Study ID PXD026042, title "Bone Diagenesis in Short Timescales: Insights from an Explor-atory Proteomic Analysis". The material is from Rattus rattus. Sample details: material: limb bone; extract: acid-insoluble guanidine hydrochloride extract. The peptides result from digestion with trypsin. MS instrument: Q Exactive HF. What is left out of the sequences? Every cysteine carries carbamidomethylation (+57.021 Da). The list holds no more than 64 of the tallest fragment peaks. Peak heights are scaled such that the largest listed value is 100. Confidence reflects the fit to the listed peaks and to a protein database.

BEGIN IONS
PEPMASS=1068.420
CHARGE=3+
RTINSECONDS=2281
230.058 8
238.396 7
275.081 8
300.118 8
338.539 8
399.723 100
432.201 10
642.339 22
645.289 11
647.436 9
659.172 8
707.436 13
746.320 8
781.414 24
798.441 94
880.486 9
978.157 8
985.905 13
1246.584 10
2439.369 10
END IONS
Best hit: LLCNGDNDCGDFSDESDCESDPRLPCR
Confidence: 60%
Assignments:
399.72: y6^2
798.44: y6
781.41: y6-NH3
645.29: y10^2
432.20: y3
300.12: SDP internal
746.32: y12^2
275.08: CN internal